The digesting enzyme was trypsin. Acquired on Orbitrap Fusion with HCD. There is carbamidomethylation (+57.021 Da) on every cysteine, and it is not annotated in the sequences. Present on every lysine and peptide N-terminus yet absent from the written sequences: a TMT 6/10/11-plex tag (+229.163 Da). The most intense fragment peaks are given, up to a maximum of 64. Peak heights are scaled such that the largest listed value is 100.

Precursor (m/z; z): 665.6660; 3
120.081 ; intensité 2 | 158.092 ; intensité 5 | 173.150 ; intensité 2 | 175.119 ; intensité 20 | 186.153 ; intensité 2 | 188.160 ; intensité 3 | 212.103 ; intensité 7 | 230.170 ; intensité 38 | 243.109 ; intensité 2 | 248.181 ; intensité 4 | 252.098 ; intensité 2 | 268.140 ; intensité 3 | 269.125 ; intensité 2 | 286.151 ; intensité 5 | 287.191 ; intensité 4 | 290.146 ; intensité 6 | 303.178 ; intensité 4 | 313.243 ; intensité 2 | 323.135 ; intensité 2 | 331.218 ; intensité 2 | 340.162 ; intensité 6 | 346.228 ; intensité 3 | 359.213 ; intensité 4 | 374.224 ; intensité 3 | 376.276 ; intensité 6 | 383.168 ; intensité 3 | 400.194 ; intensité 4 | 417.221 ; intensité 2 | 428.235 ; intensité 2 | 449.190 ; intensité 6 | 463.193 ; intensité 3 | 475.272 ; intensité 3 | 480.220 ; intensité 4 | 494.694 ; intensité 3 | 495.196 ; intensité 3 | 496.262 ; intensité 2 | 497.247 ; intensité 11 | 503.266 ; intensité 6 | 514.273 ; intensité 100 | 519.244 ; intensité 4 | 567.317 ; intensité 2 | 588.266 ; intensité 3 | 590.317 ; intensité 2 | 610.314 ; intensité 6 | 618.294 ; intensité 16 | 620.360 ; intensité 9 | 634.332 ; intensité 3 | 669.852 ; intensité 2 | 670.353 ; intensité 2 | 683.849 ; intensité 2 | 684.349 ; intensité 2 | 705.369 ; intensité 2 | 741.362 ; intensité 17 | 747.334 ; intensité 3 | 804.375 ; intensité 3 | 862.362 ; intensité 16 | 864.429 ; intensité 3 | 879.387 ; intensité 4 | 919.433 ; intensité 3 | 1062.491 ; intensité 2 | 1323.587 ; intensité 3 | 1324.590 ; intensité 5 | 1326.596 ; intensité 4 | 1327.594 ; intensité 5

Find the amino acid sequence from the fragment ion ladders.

Precursor m/z 665.6660 at 3+ works out to 1993.976 Da neutral mass.

y-ion ladder, read starting at the C-terminus, from H2O plus a proton (19.018):
y1 175.119: +156.101 = R
y2 303.178: +128.059 = Q
y3 417.221: +114.043 = N
y4 514.273: +97.052 = P
From the last y ion to the intact peptide (MH+): 1480.71 = a gap that this step does not resolve

b series, read from the N-terminus, beginning at a proton (1.007):
b1 287.191: +286.184 = G with the terminal +229.16
b2 374.224: +87.033 = S
b3 503.266: +129.042 = E
b4 618.294: +115.028 = D
b5 747.334: +129.040 = E
b6 862.362: +115.028 = D

Joining the ladders at b 862.362 and y 514.273: 619.36 = a gap that this step does not resolve

What the steps support is GSEDED[619.36 Da]PNQR; they leave the rest open.

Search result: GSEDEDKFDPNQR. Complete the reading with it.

619.36 Da is K(+229.16)FD, whose residues add up to 619.353.
Total: 1993.975 Da calculated, 1993.976 Da from the precursor.

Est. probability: 0.99
Fragment ions:
- 175.12: y1
- 303.18: y2
- 417.22: y3
- 514.27: y4
- 567.32: y7^2+
- 287.19: b1
- 374.22: b2
- 503.27: b3
- 618.29: b4
- 747.33: b5
- 862.36: b6
- 610.31: b7^2+
- 683.85: b8^2+
- 741.36: b9^2+
- 158.09: y1-NH3
- 286.15: y2-NH3
- 400.19: y3-NH3
- 496.26: y4-H2O
- 497.25: y4-NH3
- 346.23: a2
- 475.27: a3
- 212.10: int(PN)
- 243.11: int(NQ)
- 340.16: int(PNQ)
- 620.36: int(DKF)
- 120.08: immonium F
- 230.17: intact tag
- 684.35: b8^2+ 13C